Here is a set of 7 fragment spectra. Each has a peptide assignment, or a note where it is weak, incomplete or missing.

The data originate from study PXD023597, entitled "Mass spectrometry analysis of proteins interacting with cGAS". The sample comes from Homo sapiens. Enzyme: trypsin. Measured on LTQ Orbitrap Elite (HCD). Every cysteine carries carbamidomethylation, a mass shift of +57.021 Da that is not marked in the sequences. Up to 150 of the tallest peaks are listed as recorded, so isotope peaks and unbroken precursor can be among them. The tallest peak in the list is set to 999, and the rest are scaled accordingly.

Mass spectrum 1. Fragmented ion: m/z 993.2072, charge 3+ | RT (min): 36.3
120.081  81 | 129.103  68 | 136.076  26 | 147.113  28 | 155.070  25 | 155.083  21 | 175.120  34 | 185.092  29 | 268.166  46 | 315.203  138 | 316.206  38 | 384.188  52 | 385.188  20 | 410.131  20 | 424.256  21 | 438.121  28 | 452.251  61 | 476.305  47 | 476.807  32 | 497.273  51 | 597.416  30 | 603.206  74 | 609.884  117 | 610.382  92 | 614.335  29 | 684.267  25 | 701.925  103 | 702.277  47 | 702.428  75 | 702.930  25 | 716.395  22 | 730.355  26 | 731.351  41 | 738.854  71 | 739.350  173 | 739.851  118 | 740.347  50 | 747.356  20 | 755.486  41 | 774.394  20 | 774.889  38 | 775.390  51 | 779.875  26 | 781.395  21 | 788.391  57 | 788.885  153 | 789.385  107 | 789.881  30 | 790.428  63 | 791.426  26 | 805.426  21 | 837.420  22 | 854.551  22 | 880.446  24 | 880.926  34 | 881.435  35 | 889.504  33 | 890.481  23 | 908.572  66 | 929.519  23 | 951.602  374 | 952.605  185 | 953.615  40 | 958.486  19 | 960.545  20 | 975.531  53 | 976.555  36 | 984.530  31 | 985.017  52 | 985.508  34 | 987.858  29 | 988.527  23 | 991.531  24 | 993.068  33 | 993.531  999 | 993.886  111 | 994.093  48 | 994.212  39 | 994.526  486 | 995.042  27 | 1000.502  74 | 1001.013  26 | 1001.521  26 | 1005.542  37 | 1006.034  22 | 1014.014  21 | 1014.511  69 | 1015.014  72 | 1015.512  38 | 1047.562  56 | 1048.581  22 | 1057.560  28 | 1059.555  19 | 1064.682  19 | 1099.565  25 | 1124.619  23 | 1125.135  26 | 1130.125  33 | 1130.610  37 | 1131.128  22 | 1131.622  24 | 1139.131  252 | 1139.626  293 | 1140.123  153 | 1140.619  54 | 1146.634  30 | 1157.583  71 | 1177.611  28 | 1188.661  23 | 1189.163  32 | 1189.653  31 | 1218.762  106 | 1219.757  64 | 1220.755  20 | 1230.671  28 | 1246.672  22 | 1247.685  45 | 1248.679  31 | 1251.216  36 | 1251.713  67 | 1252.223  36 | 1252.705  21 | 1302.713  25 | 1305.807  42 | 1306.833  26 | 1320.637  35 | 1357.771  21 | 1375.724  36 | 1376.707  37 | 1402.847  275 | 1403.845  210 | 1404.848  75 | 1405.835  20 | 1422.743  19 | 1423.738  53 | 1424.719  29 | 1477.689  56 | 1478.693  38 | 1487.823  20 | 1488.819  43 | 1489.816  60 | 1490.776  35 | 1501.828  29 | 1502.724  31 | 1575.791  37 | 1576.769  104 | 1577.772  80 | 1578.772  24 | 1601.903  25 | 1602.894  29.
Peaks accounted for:
y1 175.120
int PGL 268.166
int PSPGL 452.251
y9^2+ 476.305
y9^2+ M+1 476.807
y5 597.416
y12^2+ 609.884
y12^2+ M+1 610.382
y14^2+ 701.925
y14^2+ M+1 702.428
y14^2+ M+2 702.930
b6 730.355
b13^2+ 738.854
y7 755.486
b14-NH3^2+ 779.875
b14^2+ 788.391
y8 854.551
b16^2+ 880.446
y9 951.602
y9 M+1 952.605
y9 M+2 953.615
b19^2+ 1014.014
y10 1064.682
y22^2+ 1124.619
b11-H2O 1157.583
y12 1218.762
y12 M+1 1219.757
y12 M+2 1220.755
y24^2+ 1251.216
y24^2+ M+1 1251.713
y24^2+ M+2 1252.223
y13 1305.807
y14 1402.847
y14 M+1 1403.845
y14 M+2 1404.848
b14 1575.791
Best match: CSTKPRPPPGPWDVPSPGLPVSAPILVR
Assignment confidence: highly likely
Theoretical neutral mass: 2976.6008 Da
Protein: Cyclic GMP-AMP synthase (CGAS, Q8N884)

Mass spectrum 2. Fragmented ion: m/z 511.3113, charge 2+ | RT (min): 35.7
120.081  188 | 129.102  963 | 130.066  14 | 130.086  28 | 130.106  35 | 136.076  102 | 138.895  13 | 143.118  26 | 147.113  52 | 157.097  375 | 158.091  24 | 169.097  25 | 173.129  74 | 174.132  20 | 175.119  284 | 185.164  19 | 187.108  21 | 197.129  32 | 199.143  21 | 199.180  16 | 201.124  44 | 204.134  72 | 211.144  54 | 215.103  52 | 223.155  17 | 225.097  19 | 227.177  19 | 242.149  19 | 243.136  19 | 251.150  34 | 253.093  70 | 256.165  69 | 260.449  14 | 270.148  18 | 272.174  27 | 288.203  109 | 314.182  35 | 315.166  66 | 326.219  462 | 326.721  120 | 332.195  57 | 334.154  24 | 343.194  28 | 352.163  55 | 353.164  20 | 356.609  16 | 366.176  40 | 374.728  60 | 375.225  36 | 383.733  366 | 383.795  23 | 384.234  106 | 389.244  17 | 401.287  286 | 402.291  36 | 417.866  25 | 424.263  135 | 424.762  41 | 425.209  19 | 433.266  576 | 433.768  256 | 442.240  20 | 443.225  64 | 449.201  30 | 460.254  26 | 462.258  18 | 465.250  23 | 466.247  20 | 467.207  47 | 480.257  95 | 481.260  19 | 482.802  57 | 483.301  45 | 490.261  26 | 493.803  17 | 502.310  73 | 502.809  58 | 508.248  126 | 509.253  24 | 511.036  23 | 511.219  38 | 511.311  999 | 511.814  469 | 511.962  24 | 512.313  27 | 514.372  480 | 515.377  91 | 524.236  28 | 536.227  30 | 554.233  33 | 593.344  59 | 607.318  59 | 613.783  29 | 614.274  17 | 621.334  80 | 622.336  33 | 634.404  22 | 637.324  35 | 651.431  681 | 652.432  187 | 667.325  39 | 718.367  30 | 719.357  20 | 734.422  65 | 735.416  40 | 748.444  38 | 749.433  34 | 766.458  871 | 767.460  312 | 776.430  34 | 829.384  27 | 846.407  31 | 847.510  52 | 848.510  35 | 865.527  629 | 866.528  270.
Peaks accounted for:
a2 129.102
a2 M+1 130.106
b2 157.097
y1-NH3 158.091
y1 175.119
int VD-CO 187.108
int VV 199.143
int LL-CO 199.180
int VD 215.103
int HL-CO 223.155
int DH-CO 225.097
int LL 227.177
int HL 251.150
int DH 253.093
b3 256.165
y2 288.203
y5^2+ 326.219
y5^2+ M+1 326.721
int VDH 352.163
int VDH M+1 353.164
int DHL 366.176
y6-H2O^2+ 374.728
y6^2+ 383.733
y6^2+ M+1 384.234
y3 401.287
y3 M+1 402.291
y7^2+ 433.266
y7^2+ M+1 433.768
a5 480.257
a5 M+1 481.260
y8^2+ 482.802
y8^2+ M+1 483.301
parent-H2O^2+ 502.310
parent-H2O^2+ M+1 502.809
b5 508.248
b5 M+1 509.253
parent^2+ 511.311
parent^2+ M+1 511.814
parent^2+ M+2 512.313
y4 514.372
y4 M+1 515.377
a6 593.344
b6 621.334
b6 M+1 622.336
y5-NH3 634.404
y5 651.431
y5 M+1 652.432
b7 734.422
y6-H2O 748.444
y6-NH3 749.433
y6 766.458
y6 M+1 767.460
b8 847.510
b8 M+1 848.510
y7 865.527
y7 M+1 866.528
Best match: GVVDHLLLR
Assignment confidence: almost certain
Theoretical neutral mass: 1020.6080 Da
Protein: Cyclic GMP-AMP synthase (CGAS, Q8N884)

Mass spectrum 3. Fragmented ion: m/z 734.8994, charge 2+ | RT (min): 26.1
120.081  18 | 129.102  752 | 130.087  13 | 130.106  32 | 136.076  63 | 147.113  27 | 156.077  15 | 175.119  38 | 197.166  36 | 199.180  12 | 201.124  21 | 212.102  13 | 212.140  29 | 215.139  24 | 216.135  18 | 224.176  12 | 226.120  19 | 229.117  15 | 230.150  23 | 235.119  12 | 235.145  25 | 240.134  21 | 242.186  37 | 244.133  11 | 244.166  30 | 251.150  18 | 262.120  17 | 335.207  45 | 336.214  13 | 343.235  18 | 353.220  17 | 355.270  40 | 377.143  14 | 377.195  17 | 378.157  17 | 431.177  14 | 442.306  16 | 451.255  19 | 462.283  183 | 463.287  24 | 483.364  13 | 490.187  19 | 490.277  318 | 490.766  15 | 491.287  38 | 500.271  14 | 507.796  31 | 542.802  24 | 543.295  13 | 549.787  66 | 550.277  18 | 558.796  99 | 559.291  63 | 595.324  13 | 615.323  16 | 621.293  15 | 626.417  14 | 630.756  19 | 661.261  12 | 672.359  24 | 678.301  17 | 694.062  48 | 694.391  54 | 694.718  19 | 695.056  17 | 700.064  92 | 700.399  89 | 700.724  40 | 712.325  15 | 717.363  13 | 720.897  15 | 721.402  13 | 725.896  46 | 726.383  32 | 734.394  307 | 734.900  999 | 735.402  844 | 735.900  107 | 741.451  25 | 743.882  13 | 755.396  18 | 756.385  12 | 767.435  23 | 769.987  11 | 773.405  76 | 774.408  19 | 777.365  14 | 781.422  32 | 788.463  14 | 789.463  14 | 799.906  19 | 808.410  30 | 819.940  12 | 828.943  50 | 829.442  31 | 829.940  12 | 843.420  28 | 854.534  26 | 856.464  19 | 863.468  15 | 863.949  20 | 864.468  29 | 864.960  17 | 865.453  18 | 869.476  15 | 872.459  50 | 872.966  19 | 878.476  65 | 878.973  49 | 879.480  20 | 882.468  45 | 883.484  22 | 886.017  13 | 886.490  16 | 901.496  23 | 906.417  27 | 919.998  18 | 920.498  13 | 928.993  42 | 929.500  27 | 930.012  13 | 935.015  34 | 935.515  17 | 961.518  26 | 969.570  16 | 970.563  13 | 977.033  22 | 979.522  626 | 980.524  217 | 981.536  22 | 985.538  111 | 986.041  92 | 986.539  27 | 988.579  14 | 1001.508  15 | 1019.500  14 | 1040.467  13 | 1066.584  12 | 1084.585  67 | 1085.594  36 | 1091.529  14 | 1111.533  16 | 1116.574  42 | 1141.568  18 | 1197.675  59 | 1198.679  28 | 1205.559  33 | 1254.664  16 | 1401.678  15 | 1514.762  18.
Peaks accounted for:
imm Y 136.076
y1 175.119
a2 212.140
b2 240.134
b3-H2O 335.207
b3 353.220
y3-H2O 377.195
a4 462.283
a4 M+1 463.287
b4 490.277
y10-H2O^2+ 549.787
y10-NH3^2+ 550.277
y10^2+ 558.796
y5 595.324
y6 694.391
parent-H2O^2+ 725.896
parent-NH3^2+ 726.383
parent^2+ 734.900
parent^2+ M+1 735.402
parent^2+ M+2 735.900
y7 781.422
b8-H2O 856.464
y8-H2O 864.468
y8 882.468
y9-H2O 961.518
y9 979.522
y9 M+1 980.524
y9 M+2 981.536
y10 1116.574
Best match: [Gln->pyro-Glu]-QKIHPTSVISGYR
Assignment confidence: almost certain
Theoretical neutral mass: 1467.7834 Da
Protein: T-complex protein 1 subunit alpha (TCP1, P17987)

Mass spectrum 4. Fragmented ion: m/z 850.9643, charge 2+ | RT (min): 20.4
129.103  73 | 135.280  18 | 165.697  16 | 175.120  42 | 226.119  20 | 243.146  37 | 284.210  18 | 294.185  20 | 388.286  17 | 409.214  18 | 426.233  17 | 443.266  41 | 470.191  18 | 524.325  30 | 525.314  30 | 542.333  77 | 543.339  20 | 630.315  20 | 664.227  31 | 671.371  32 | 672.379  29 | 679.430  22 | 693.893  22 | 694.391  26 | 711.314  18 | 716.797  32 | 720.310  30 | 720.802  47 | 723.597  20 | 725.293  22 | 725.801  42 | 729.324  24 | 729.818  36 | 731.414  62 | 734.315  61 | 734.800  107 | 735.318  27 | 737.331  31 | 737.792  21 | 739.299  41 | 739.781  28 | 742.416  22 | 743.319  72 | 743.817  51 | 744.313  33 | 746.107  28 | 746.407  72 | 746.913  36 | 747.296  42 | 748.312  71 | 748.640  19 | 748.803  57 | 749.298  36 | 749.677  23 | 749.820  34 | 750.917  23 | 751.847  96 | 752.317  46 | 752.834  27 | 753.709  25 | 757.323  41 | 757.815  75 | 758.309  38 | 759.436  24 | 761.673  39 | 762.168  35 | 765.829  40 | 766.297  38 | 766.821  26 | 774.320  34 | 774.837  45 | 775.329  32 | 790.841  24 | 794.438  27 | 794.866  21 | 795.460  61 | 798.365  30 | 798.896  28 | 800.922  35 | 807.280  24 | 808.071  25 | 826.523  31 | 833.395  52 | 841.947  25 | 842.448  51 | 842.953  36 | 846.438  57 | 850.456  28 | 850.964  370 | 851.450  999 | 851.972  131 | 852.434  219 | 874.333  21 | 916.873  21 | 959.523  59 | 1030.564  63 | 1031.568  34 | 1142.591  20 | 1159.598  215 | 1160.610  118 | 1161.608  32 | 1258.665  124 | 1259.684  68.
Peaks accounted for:
y1 175.120
b4-NH3 426.233
b4 443.266
b5-H2O 524.325
b5-NH3 525.314
b5 542.333
b5 M+1 543.339
b6 671.371
y12^2+ 693.893
y12^2+ M+1 694.391
y6 731.414
b7 742.416
y13^2+ 750.917
y14^2+ 794.438
parent-H2O^2+ 841.947
parent-NH3^2+ 842.448
parent-NH3^2+ M+1 842.953
y7 846.438
parent^2+ 850.964
y8 959.523
y9 1030.564
y9 M+1 1031.568
y10-NH3 1142.591
y10 1159.598
y10 M+1 1160.610
y10 M+2 1161.608
y11 1258.665
Best match: LSNKVEAIDVEEAKR
Assignment confidence: almost certain
Theoretical neutral mass: 1699.9105 Da
Protein: DNA replication licensing factor MCM4 (MCM4, P33991)

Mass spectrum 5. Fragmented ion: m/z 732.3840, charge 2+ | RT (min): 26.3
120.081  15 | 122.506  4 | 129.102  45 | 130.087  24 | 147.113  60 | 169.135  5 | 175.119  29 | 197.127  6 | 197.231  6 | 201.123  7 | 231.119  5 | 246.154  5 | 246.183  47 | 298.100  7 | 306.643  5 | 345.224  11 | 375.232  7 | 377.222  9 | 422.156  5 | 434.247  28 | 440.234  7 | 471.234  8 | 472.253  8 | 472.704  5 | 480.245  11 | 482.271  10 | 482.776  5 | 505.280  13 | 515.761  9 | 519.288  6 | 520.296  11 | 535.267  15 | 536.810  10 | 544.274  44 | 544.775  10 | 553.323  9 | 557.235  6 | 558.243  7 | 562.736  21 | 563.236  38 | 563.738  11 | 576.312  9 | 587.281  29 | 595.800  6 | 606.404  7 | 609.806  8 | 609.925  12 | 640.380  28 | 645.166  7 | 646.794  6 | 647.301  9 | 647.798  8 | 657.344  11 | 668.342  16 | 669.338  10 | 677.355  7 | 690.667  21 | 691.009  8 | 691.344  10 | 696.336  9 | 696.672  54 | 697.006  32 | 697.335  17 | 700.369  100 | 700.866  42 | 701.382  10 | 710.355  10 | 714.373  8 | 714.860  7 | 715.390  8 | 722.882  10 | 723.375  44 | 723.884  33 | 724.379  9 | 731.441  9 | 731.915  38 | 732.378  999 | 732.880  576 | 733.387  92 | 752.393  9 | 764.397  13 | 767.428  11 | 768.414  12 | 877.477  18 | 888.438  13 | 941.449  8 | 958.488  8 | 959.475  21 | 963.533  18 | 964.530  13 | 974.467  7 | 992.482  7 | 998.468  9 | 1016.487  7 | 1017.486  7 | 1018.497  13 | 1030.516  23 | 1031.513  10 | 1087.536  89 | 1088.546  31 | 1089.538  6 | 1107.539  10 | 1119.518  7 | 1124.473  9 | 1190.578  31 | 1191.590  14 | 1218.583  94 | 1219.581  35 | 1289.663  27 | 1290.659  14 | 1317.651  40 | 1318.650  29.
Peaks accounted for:
y1-H2O 129.102
y1-NH3 130.087
y1 147.113
b2 201.123
y2 246.183
y3 377.222
y4 434.247
b9-H2O^2+ 471.234
b4 472.253
b9^2+ 480.245
y5 505.280
b10^2+ 515.761
b11-H2O^2+ 535.267
b11^2+ 544.274
b11^2+ M+1 544.775
y6 576.312
b5 587.281
y7 677.355
b6 700.369
parent-H2O^2+ 723.375
parent^2+ 732.378
parent^2+ M+1 732.880
parent^2+ M+2 733.387
y8 764.397
y9 877.477
b8 888.438
b9 959.475
b10 1030.516
b10 M+1 1031.513
b11 1087.536
b11 M+1 1088.546
y11 1107.539
a12 1190.578
a12 M+1 1191.590
b12 1218.583
b12 M+1 1219.581
a13 1289.663
a13 M+1 1290.659
b13 1317.651
b13 M+1 1318.650
Best match: LSRDDISTAAGMVK
Assignment confidence: almost certain
Theoretical neutral mass: 1462.7450 Da
Protein: Cyclic GMP-AMP synthase (CGAS, Q8N884)

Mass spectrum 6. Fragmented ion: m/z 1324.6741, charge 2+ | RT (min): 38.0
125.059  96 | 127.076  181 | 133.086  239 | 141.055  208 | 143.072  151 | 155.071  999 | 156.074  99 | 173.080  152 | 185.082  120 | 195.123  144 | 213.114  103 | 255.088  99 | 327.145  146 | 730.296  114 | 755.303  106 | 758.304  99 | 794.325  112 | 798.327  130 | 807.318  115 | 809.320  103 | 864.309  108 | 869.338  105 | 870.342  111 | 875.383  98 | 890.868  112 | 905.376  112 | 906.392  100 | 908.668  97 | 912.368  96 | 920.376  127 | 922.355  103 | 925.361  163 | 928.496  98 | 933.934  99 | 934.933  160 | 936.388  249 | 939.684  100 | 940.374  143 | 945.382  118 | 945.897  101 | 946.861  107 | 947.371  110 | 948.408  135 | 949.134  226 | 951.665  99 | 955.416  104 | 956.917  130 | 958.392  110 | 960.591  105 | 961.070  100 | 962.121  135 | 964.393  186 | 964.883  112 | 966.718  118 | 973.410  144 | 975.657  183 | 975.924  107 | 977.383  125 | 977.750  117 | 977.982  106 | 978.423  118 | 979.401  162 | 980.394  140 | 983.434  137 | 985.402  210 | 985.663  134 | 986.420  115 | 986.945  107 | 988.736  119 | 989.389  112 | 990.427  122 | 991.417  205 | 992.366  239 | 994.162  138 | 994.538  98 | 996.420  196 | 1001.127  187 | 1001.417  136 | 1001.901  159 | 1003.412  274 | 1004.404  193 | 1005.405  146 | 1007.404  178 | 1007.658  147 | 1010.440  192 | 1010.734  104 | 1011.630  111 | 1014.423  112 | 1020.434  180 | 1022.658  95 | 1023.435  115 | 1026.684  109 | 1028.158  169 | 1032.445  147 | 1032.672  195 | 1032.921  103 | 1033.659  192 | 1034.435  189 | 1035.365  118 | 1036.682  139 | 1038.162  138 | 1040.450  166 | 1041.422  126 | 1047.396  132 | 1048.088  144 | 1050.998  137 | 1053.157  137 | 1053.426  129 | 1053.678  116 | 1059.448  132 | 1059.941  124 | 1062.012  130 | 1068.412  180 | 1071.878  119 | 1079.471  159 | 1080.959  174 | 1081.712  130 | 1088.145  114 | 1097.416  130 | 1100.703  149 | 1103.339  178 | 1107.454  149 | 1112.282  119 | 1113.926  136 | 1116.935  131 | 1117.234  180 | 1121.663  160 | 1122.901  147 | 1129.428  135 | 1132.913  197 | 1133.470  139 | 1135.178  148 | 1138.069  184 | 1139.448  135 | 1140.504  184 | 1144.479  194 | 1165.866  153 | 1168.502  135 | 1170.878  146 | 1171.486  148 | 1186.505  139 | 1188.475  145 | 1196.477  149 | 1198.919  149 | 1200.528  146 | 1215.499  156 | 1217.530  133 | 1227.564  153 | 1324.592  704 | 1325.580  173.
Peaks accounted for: -
Best match: no confident match

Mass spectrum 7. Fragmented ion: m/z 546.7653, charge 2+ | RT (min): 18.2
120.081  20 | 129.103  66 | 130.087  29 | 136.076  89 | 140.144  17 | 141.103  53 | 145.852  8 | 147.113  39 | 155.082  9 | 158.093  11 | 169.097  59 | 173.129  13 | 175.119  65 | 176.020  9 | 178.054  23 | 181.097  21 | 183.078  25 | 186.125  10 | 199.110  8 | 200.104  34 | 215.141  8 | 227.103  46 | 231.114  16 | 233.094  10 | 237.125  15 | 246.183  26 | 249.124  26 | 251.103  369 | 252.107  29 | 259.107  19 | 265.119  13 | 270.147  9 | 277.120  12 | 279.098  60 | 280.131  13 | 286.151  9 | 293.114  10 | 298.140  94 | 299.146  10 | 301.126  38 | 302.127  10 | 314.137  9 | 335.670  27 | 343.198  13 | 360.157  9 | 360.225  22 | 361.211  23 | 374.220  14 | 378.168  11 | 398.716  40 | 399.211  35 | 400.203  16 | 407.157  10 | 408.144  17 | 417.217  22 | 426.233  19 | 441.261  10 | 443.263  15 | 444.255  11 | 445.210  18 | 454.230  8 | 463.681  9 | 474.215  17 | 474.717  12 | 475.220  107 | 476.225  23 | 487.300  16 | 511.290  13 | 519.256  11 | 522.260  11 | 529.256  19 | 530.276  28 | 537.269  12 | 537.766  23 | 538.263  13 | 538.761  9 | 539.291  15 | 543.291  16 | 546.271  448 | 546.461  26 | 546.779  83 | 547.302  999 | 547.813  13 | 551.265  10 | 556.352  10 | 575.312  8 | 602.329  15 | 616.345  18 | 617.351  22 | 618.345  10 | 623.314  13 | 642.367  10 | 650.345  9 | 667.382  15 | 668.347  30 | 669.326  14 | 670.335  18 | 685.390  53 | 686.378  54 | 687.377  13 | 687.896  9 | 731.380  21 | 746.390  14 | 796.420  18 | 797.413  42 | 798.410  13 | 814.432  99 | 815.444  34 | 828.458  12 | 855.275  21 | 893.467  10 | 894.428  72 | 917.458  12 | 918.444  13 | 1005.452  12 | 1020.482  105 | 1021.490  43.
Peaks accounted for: -
Best match: unidentified